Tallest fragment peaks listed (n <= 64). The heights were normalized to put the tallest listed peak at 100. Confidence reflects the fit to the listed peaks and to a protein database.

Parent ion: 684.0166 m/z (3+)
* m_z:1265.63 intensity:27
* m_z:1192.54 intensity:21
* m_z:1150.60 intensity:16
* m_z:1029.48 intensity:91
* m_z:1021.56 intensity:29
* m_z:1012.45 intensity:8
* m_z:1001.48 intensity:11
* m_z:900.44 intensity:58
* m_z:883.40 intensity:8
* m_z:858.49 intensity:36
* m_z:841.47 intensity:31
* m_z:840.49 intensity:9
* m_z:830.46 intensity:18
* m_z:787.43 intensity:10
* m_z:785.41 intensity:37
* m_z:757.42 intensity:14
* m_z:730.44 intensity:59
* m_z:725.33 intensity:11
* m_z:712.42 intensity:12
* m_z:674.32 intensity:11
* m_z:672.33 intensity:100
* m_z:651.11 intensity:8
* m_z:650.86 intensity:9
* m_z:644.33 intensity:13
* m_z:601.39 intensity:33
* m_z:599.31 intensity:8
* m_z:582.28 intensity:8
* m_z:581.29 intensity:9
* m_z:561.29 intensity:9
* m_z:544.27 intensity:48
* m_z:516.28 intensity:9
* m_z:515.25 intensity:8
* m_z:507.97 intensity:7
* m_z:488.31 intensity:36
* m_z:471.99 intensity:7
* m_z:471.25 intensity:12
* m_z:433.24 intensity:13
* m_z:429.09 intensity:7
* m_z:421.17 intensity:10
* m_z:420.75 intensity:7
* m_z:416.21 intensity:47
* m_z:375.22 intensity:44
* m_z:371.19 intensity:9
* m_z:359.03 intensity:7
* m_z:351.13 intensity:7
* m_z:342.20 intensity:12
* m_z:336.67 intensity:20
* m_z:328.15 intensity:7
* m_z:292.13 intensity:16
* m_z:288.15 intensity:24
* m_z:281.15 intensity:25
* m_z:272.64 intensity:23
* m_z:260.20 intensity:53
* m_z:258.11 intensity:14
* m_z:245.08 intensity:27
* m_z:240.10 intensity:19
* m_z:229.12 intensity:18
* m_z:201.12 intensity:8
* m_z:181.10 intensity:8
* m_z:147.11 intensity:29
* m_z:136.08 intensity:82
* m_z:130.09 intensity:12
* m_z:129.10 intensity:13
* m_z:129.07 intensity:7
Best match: RMQQQLDEYQELLDIK
Certainty: 99%
Modified residues: none | Formula: C88H144N24O30S | Precursor mass error: +3.8 ppm | Share of listed intensity explained: 87% | Source protein: Prelamin-A/C (LMNA, P02545) | Position in protein: 351-366 | Protein's organism: Homo sapiens | Order not fixed by the main ion series: R1-M2
Matched peaks:
* 129.10 = y1-H2O
* 130.09 = y1-NH3
* 136.08 = imm. Y
* 147.11 = y1
* 201.12 = LD-CO internal
* 229.12 = LD internal
* 240.10 = QE-H2O internal
* 245.08 = DE internal
* 258.11 = QE internal
* 260.20 = y2
* 272.64 = b4++
* 288.15 = b2
* 292.13 = YQ internal
* 328.15 = b5-NH3++
* 336.67 = b5++
* 342.20 = LLD internal
* 371.19 = QEL internal
* 375.22 = y3
* 416.21 = b3
* 420.75 = y7-H2O++
* 421.17 = EYQ internal
* 471.25 = ELLD internal
* 488.31 = y4
* 515.25 = b8++
* 544.27 = b4
* 601.39 = y5
* 644.33 = a5
* 672.33 = b5
* 712.42 = y6-H2O
* 725.33 = b11++
* 730.44 = y6
* 757.42 = a6
* 785.41 = b6
* 840.49 = y7-H2O
* 841.47 = y7-NH3
* 858.49 = y7
* 883.40 = b7-NH3
* 900.44 = b7
* 1001.48 = a8
* 1012.45 = b8-NH3
* 1021.56 = y8
* 1029.48 = b8
* 1150.60 = y9
* 1192.54 = b9
* 1265.63 = y10

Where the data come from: The analysed material came from Homo sapiens. Fragmentation technique: HCD.